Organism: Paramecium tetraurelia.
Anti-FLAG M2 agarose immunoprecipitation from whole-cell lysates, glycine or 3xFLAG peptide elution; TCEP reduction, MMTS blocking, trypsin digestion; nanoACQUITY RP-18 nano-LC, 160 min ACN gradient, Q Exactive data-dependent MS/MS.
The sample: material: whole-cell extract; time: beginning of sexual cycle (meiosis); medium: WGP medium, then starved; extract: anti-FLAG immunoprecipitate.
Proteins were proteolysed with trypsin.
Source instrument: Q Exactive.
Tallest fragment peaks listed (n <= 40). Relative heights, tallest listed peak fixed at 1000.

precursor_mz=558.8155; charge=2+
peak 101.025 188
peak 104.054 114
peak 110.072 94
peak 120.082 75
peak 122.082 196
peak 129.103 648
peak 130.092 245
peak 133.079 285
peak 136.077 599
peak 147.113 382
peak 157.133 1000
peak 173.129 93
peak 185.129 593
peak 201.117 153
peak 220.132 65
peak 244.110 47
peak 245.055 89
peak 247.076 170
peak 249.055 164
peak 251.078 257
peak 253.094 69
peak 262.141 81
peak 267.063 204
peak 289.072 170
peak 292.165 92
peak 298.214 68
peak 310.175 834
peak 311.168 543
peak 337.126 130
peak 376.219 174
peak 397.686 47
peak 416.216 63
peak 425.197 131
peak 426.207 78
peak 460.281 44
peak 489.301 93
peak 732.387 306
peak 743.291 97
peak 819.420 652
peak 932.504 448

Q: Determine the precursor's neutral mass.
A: The expression (m/z − 1.00728) × 2 evaluates to 1115.616 Da.

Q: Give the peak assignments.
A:
y(1) +K: 147.11
y(4) +SAA: 376.22
y(5) +L: 489.30
y(8) +GDA: 732.39
y(9) +S: 819.42
y(10) +L: 932.50
b(2) +AI: 185.13
b(3) +L: 298.21
y(1)-H2O: 129.10
a(2): 157.13

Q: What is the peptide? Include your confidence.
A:
1. AILSGDALSAAK: confident, 99%

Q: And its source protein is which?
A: Clathrin heavy chain (GSPATT00011309001, A0CY10), residues 375 to 386 (shared; other genes: 1).

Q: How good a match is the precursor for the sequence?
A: Calculated m/z 558.8166 implies an error of -2.0 ppm.

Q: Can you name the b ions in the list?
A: b2 and b3.